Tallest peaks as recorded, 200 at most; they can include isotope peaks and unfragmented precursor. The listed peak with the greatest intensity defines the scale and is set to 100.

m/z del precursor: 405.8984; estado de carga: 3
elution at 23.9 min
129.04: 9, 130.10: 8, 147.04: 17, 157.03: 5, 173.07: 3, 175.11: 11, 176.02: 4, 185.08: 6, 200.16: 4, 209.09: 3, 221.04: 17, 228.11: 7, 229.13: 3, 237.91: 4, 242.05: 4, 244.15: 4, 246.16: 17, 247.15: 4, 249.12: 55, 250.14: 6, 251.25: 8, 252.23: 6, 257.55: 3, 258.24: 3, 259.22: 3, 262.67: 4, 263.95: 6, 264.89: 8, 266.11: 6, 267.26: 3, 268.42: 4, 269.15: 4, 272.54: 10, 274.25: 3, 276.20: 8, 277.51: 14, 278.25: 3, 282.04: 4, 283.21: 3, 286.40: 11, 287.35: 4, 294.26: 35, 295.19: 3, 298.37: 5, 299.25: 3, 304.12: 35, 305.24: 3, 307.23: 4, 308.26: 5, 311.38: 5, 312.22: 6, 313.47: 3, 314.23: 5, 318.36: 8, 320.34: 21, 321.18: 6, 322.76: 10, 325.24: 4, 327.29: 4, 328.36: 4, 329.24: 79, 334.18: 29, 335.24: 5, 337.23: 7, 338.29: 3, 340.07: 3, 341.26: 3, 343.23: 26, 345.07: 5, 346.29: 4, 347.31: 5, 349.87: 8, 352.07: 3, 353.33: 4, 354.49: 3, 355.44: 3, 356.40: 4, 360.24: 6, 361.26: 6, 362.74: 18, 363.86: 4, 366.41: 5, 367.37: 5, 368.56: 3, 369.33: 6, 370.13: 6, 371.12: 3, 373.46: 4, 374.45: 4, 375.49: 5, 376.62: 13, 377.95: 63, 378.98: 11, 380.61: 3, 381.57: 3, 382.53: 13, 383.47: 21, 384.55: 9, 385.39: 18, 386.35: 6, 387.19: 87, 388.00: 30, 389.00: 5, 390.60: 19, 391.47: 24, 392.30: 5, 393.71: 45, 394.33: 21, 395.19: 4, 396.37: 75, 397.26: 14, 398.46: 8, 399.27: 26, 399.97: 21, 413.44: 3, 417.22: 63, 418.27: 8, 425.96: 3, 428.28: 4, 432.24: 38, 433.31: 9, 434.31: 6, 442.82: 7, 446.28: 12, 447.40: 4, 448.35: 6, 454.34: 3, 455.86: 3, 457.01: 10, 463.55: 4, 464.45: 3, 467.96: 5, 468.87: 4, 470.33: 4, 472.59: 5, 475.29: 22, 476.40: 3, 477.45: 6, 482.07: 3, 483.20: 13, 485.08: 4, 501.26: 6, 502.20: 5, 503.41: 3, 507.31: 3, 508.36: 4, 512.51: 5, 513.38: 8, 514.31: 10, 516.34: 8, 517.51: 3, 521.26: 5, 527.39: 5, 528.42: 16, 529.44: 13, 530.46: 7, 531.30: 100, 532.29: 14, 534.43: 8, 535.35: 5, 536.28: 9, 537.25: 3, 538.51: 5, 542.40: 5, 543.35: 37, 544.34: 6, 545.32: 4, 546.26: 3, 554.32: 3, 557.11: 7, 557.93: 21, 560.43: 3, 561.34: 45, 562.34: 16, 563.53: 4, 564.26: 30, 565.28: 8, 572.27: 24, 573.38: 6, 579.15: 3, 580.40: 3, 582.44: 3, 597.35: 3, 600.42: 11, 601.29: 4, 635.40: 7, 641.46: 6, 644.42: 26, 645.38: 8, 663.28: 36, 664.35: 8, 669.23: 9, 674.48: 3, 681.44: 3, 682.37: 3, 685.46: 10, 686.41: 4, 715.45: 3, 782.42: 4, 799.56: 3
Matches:
#1 RKDTALNIER, secure
Modified residues: none
Formula: C50H90N18O17
Bonds covered: 6 of 9
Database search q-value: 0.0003
Order not fixed by the main ion series: R1-T4
Interpreted peaks:
- 129.04: a1
- 175.11: y1
- 304.12: y2
- 322.76: y5(2+)
- 343.23: b6(2+)
- 417.22: y3
- 418.27: y3 13C
- 483.20: b4-H2O
- 501.26: b4
- 531.30: y4
- 532.29: y4 13C
- 572.27: b5
- 573.38: b5 13C
- 644.42: y5
- 645.38: y5 13C
- 685.46: b6
- 686.41: b6 13C

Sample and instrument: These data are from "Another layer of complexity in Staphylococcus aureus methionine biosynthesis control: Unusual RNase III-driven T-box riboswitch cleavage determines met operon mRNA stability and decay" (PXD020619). organism=Staphylococcus aureus subsp. aureus str. Newman. Peptides were generated by digestion with trypsin. Note that fragmentation was by CID. Fragment masses are of low resolution, good to about 0.5 m/z.